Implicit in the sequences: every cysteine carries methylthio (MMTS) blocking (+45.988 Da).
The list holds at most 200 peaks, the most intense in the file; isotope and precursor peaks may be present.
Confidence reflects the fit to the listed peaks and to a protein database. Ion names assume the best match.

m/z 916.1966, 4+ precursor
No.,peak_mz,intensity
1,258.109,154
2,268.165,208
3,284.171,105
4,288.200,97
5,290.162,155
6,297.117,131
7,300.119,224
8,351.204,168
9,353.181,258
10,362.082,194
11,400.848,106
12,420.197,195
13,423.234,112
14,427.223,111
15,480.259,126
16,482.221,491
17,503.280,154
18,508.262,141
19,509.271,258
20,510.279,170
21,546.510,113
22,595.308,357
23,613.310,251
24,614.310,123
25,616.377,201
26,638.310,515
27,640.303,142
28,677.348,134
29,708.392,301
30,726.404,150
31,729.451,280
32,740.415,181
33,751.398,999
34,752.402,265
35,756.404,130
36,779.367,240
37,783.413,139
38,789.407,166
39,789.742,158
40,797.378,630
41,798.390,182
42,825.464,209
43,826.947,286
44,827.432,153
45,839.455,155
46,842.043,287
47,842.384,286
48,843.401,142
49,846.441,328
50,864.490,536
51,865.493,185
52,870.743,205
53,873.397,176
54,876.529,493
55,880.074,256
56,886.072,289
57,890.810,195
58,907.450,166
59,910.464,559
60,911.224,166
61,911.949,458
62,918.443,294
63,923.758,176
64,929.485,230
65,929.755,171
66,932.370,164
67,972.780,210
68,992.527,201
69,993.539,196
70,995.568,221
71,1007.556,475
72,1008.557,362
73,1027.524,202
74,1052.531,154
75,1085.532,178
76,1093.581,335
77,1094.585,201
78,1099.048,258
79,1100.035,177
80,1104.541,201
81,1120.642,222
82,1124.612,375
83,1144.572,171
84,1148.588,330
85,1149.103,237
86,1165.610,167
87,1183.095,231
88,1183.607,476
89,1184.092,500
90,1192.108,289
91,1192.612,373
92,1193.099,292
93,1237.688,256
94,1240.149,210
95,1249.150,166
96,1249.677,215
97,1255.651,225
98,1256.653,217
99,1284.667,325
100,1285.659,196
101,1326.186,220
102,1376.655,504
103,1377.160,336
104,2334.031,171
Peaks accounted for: 503.280 y4; 616.377 y5; 729.451 y6; 876.529 y7; 1007.556 y8; 1120.642 y9; 1249.677 y10; 846.441 y14 2+; 1027.524 y17 2+; 1376.655 y23 2+; 423.234 b4; 480.259 b5; 797.378 b8; 910.464 b9; 873.397 b16 2+; 789.407 y13-NH3 2+; 779.367 b8-H2O; 911.949 precursor-NH3 4+; 362.082 PCD internal; 1008.557 y8 13C; 1377.160 y23 2+ 13C
Candidates, best first:
* HTIAGTTDLPCDVTHHPKPTEDEIMFILQEVK, probability 90%
Modifications: only the fixed ones
Chemical formula: C160H253N41O51S3
Monoisotopic mass: 3660.7626 Da
Precursor error: -1.5 ppm
Cleavages seen: 14 of 31
From protein: Glycerol-3-phosphate dehydrogenase (LOC103507480, A0A3Q0IP96)
Protein positions: 343-374

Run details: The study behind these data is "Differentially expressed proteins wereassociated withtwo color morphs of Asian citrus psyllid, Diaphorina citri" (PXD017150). The sample was sourced from Diaphorina citri. Proteolytic enzyme: trypsin. The peptides were measured on Q Exactive.